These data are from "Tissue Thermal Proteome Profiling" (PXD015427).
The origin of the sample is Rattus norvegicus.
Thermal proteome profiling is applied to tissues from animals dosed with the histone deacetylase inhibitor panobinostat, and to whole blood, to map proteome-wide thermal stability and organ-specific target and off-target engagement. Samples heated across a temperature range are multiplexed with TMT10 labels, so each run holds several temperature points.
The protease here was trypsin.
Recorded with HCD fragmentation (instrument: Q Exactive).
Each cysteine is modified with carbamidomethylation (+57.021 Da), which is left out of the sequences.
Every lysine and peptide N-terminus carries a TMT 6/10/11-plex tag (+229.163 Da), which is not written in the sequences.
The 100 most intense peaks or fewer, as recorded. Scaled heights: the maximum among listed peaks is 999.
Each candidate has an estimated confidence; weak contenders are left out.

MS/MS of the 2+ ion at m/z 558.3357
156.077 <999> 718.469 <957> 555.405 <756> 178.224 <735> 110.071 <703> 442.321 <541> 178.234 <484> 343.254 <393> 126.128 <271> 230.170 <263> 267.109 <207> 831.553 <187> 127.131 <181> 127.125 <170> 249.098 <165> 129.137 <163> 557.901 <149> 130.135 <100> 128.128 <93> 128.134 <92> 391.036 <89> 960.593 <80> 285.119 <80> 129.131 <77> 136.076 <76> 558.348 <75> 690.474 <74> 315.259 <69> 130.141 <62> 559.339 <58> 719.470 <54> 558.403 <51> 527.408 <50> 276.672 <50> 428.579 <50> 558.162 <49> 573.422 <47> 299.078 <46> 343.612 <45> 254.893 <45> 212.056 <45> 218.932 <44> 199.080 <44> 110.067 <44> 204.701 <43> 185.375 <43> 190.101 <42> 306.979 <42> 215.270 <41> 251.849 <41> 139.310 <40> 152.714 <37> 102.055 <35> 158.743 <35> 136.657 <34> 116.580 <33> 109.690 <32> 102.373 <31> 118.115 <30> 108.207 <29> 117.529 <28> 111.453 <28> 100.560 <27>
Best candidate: LVIYLEH
Conf.: 0.98
Competing matches: none
PTMs: only the fixed ones; Theoretical neutral mass: 1114.6589 Da; Matched intensity: 70%; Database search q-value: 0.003; Protein: Prosaposin (Psap, P10960); Taxon: Rattus norvegicus; Precursor neutral mass: 1114.657 Da
Fragment ions: y1 (156.077), y2 (285.119), b1 (343.254), b2 (442.321), b3 (555.405), b4 (718.469), b5 (831.553), b6 (960.593), y2-H2O (267.109), a1 (315.259), a3 (527.408), a4 (690.474), imm E (102.055), imm H (110.071), imm Y (136.076), intact tag (230.170), reporter ion (126.128), reporter ion (127.125), reporter ion (127.131), reporter ion (128.128), reporter ion (128.134), reporter ion (129.131), reporter ion (129.137), reporter ion (130.135), reporter ion (130.141), b4 isotope (719.470)